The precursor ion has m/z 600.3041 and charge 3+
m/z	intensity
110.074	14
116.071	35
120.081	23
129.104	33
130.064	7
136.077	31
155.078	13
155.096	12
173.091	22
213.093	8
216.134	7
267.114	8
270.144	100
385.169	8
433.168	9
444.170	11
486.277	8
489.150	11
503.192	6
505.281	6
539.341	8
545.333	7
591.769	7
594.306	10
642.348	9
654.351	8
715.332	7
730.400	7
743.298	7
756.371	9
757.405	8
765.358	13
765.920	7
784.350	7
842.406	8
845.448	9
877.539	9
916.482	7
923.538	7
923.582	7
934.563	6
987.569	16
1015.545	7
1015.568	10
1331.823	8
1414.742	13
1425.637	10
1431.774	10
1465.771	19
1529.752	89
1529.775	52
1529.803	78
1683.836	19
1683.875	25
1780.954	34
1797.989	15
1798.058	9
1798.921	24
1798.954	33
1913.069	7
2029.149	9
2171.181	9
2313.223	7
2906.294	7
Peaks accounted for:
116.07 → y1
173.09 → y2
270.14 → y3
385.17 → y4
545.33 → b4
594.31 → prec-H2O+++
642.35 → b5-NH3
756.37 → b14-H2O++
784.35 → y9
842.41 → b16++
845.45 → b6
916.48 → b7
1015.55 → b8
1414.74 → b13
1529.75 → b14
1683.84 → b16
ID: RM[+15.9949]KLNWAVAAGAEDPGP (very high, 99%)
Elemental formula: C78H123N23O24S
Calculated mass: 1797.8832 Da
Precursor error: +4.0 ppm
Matched intensity: 34%
Cleavages seen: 8 of 16
Source protein: Adhesion G protein-coupled receptor E5 (ADGRE5, P48960)
Protein positions: 380-396
Protein's organism: Homo sapiens
Residues whose order the peaks leave open: R1-L4, N5-W6, A9-E13

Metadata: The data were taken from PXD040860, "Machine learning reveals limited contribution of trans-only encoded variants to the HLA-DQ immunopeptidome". Species sampled: Homo sapiens. Sample details: run type: fraction series; strain: IHW09090; material: HLA-homozygous B lymphoblastoid cells; medium: RPMI with 15% fetal bovine serum and sodium pyruvate; extract: HLA-DQ-bound peptides (SPVL3 antibody affinity eluate); fraction: RP-HPLC fraction 22. Take into account that no protease digestion was applied to these peptides. Spectra were acquired on TripleTOF 5600.